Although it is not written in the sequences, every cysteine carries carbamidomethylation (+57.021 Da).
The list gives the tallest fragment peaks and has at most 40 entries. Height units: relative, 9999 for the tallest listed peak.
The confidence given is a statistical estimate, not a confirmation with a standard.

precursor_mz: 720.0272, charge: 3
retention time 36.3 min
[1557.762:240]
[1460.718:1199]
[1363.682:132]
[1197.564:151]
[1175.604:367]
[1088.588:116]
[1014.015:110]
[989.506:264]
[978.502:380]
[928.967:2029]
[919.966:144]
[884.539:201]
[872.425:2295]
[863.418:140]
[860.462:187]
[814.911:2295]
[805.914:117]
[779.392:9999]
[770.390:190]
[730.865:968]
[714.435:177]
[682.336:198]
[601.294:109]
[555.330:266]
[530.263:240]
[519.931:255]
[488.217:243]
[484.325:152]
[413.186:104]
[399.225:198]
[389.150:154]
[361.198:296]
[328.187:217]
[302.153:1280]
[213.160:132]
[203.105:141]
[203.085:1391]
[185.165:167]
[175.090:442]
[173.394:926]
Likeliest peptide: MAVLDAPPGMSVQ(deam)Q(deam)IKEWR, probability 99%
Formula: C95H152N24O29S2; Matched intensity: 90%; Backbone bonds with an ion: 13 of 18; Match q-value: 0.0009; Measured neutral mass: 2157.060 Da; Residues whose order the peaks leave open: G9-M10, Q14-E17, W18-R19
Interpreted peaks:
[1557.762:240] y13
[1460.718:1199] y12
[1363.682:132] y11
[1197.564:151] unassigned
[1175.604:367] y9
[1088.588:116] y8
[1014.015:110] y18++
[989.506:264] y7
[978.502:380] y17++
[928.967:2029] y16++
[919.966:144] y16-H2O++
[884.539:201] unassigned
[872.425:2295] y15++
[863.418:140] y15-H2O++
[860.462:187] y6
[814.911:2295] y14++
[805.914:117] y14-H2O++
[779.392:9999] y13++
[770.390:190] y13-H2O++
[730.865:968] y12++
[714.435:177] unassigned
[682.336:198] y11++
[601.294:109] b6
[555.330:266] unassigned
[530.263:240] b5
[519.931:255] unassigned
[488.217:243] unassigned
[484.325:152] unassigned
[413.186:104] unassigned
[399.225:198] internal AVLD
[389.150:154] unassigned
[361.198:296] y2
[328.187:217] internal VLD
[302.153:1280] b3
[213.160:132] internal VL
[203.105:141] unassigned
[203.085:1391] b2
[185.165:167] internal VL-CO
[175.090:442] a2
[173.394:926] unassigned

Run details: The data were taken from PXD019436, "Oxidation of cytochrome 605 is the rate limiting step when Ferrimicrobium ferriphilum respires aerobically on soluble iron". Organism(s): Ferrimicrobium acidiphilum DSM 19497. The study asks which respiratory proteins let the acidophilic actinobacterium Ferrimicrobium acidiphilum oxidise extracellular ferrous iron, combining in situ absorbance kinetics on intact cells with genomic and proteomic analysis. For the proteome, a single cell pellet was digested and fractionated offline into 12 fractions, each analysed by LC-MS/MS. The sample: run type: fraction series; strain: DSM 19497; material: cells; fraction: basic reverse phase fraction 10. Digested with trypsin. Instrument: Orbitrap Fusion; fragmentation: HCD.